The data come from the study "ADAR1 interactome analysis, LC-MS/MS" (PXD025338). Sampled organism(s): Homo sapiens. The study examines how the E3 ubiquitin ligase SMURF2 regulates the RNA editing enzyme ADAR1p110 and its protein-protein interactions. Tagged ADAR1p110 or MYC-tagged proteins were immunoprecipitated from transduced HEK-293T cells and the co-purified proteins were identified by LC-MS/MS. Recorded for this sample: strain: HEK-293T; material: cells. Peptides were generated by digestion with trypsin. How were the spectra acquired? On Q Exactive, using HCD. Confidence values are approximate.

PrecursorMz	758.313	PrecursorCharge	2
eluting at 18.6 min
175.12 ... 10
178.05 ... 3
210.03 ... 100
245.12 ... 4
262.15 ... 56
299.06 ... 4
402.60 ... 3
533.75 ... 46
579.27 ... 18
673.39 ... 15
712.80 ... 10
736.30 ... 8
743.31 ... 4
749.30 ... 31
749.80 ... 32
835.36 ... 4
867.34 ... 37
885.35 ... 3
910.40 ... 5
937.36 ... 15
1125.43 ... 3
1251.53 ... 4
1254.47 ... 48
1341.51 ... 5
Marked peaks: 175.12 = y1 | 245.12 = y2-NH3 | 262.15 = y2 | 533.75 = y9²⁺ | 579.27 = y5 | 749.30 = precursor-H2O²⁺ | 749.80 = precursor-NH3²⁺ | 910.40 = y8 | 937.36 = b8 | 1125.43 = b10 | 1251.53 = y11-NH3 | 1254.47 = b11 | 1341.51 = b12
Leading candidate: SC(+57.02)SDRAMESTESR
Probability: 99%
Close rivals: none
Modifications: carbamidomethylation on C2
Molecular formula: C55H94N20O26S2
Monoisotopic mass: 1514.6090 Da
Share of listed intensity explained: 59%
Cleavages seen: 6 of 12
From protein: Double-stranded RNA-specific adenosine deaminase (ADAR, P55265)
Residues: 975-987
Organism: Homo sapiens
Neutral mass: 1514.611 Da